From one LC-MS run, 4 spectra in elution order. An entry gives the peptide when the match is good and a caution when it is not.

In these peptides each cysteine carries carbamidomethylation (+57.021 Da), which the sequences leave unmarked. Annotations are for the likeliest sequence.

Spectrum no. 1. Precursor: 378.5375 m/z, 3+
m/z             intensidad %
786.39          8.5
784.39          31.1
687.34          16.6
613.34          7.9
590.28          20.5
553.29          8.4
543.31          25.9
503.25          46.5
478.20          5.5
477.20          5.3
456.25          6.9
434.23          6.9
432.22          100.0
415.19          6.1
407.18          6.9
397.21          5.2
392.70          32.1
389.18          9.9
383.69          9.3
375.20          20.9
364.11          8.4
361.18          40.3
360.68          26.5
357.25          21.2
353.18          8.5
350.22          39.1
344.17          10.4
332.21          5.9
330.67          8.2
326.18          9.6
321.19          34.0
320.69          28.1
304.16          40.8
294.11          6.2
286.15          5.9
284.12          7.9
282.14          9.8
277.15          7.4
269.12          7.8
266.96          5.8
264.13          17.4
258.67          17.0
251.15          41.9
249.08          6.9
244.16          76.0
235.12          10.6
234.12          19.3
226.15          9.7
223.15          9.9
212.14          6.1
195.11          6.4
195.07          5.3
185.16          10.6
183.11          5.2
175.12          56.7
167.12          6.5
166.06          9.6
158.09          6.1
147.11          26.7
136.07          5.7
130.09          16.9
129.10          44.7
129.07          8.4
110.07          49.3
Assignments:
- 175.12: y1
- 304.16: y2
- 375.20: y3
- 432.22: y4
- 503.25: y5
- 590.28: y6
- 687.34: y7
- 344.17: y7^2
- 784.39: y8
- 392.70: y8^2
- 350.22: b3
- 158.09: y1-17
- 286.15: y2-18
- 415.19: y4-17
- 383.69: y8-18^2
- 332.21: b3-18
- 613.34: b6-18
- 185.16: a2
- 129.07: int. AG
- 167.12: int. PP-28
- 195.11: int. PP
- 223.15: int. LH-28
- 235.12: int. HP
- 251.15: int. LH
- 264.13: int. PPS-18
- 282.14: int. PPS
- 353.18: int. PPSA
- 110.07: immonium H
Proposed peptides:
1) VLHPPSAGAER, probability 0.99

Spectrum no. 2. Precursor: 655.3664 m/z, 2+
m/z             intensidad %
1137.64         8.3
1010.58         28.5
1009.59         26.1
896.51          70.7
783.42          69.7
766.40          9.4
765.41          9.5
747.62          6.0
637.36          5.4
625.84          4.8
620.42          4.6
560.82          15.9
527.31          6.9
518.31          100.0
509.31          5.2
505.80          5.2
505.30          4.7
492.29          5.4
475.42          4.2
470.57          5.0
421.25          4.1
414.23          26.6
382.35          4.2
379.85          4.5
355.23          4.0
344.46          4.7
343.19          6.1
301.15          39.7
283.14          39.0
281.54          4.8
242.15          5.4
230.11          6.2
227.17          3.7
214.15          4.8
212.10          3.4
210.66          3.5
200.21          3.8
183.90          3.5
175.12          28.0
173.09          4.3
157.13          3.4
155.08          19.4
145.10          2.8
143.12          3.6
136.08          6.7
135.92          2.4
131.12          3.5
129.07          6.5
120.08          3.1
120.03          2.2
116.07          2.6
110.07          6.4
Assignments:
- 175.12: y1
- 421.25: y3
- 518.31: y4
- 783.42: y6
- 896.51: y7
- 1009.59: y8
- 505.30: y8^2
- 1137.64: y9
- 173.09: b2
- 301.15: b3
- 414.23: b4
- 527.31: b5
- 766.40: y6-17
- 560.82: y9-17^2
- 155.08: b2-18
- 283.14: b3-18
- 637.36: b6-18
- 145.10: a2
- 212.10: int. TQ-18
- 214.15: int. QL-28
- 227.17: int. LL
- 230.11: int. TQ
- 242.15: int. QL
- 343.19: int. TQL
- 355.23: int. QLL
- 110.07: immonium H
- 120.08: immonium F
- 1010.58: y8+i
Proposed peptides:
1) ATQLLQHPFVR, probability 0.99

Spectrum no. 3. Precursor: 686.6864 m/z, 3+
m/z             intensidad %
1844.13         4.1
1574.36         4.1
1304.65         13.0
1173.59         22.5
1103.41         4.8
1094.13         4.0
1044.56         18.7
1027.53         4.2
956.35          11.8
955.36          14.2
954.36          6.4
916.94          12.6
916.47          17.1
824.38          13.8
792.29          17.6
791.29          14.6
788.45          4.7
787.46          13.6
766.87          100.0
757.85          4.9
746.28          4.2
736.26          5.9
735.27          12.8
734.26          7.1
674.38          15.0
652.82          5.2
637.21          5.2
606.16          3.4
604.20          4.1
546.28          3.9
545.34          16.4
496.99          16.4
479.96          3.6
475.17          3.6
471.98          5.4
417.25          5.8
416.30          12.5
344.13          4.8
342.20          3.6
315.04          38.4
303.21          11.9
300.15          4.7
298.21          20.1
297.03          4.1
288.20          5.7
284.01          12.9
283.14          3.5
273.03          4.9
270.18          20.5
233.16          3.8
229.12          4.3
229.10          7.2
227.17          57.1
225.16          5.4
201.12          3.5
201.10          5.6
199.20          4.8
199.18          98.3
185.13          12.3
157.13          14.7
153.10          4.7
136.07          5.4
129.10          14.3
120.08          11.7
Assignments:
- 916.47: y7
- 1173.59: y9
- 766.87: y12^2
- 824.38: y13^2
- 227.17: b2
- 298.21: b3
- 757.85: y12-18^2
- 199.18: a2
- 157.13: int. LA-28
- 185.13: int. LA
- 229.12: int. LD
- 475.17: int. DPMM
Proposed peptides:
1) LLALDPMMEQEIEEIRQ, probability 0.80
2) something unlisted, probability 0.20

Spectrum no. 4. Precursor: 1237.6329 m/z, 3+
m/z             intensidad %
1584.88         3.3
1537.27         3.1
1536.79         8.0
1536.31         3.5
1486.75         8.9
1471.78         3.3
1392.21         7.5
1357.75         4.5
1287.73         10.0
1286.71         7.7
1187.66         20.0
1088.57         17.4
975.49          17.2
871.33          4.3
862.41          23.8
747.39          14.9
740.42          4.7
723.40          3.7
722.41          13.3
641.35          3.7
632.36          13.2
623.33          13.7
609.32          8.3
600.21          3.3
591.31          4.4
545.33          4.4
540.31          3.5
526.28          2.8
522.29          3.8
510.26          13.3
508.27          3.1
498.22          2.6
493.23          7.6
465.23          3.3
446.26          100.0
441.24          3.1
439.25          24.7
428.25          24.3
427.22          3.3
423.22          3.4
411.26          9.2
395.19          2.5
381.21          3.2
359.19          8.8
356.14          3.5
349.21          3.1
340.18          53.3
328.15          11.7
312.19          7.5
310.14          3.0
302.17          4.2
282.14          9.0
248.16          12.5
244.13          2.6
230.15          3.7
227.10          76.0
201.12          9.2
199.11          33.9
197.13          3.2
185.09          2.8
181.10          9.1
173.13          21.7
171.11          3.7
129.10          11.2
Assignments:
- 248.16: y2
- 349.21: y3
- 446.26: y4
- 545.33: y5
- 632.36: y6
- 747.39: y7
- 862.41: y8
- 975.49: y9
- 1088.57: y10
- 1187.66: y11
- 1286.71: y12
- 1357.75: y13
- 1471.78: y14
- 1584.88: y15
- 1392.21: y26^2
- 201.12: b2
- 302.17: b3
- 641.35: b6
- 740.42: b7
- 129.10: y1-18
- 230.15: y2-18
- 428.25: y4-18
- 381.21: b4-18
- 510.26: b5-18
- 623.33: b6-18
- 722.41: b7-18
- 173.13: a2
- 171.11: int. AV
- 181.10: int. TP-18
- 185.09: int. PS
- 197.13: int. VP
- 199.11: int. TP
- 227.10: int. PE
- 244.13: int. DK
- 312.19: int. LTP
- 328.15: int. TPE
- 340.18: int. PEI
- 356.14: int. PEE
- 439.25: int. PEIV
- 498.22: int. PSSPE
- 600.21: int. PEEED
- 1287.73: y12+i
Proposed peptides:
1) SLTPEIVSTPSSPEEEDKSILNAVVLIDDSVPTTK, probability 0.99

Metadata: The origin of the sample is Homo sapiens. The fragmentation method was HCD.